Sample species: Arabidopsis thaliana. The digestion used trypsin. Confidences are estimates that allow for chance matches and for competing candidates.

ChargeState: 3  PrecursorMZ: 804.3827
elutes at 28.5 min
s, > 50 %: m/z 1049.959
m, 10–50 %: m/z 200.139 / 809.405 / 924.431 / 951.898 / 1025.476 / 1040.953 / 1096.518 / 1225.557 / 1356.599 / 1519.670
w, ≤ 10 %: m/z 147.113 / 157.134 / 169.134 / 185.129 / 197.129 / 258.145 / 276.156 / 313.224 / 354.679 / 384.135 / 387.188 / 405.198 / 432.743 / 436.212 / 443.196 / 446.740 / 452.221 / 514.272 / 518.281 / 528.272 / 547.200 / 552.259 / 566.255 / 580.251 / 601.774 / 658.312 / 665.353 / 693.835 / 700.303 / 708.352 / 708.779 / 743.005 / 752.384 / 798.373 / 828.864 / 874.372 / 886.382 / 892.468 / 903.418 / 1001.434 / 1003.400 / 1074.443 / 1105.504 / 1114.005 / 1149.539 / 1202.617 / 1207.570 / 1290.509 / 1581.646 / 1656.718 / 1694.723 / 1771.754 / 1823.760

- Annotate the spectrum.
  y1 = 147.113 | a2 = 157.134 | b2 = 185.129 | b4-NH3 2+ = 197.129 | int(AK) = 200.139 | y2-H2O = 258.145 | y2 = 276.156 | b3 = 313.224 | int(MN[Deamidated]H) = 384.135 | y3-H2O = 387.188 | y3 = 405.198 | int(PVMN[Deamidated]) = 443.196 | b8 2+ = 446.740 | y4 = 518.281 | b9 2+ = 528.272 | int(MN[Deamidated]HY) = 547.200 | int(PVMN[Deamidated]H) = 580.251 | b11 2+ = 658.312 | y5 = 665.353 | b12 2+ = 693.835 | y19 3+ = 743.005 | y6 = 752.384 | precursor-H2O 3+ = 798.373 | y7 = 809.405 | y14 2+ = 828.864 | y15 2+ = 886.382 | b8 = 892.468 | y8 = 924.431 | y16 2+ = 951.898 | y17 2+ = 1001.434 | y9 = 1025.476 | y18-H2O 2+ = 1040.953 | y18 2+ = 1049.959 | y10 = 1096.518 | y19-NH3 2+ = 1105.504 | y19 2+ = 1114.005 | y11 = 1225.557 | y12 = 1356.599 | y13 = 1519.670 | y14 = 1656.718 | y15 = 1771.754

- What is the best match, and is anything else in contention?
  IAKPVMN[Deamidated]HYMEATDGSFIEEK
Certainty: 99%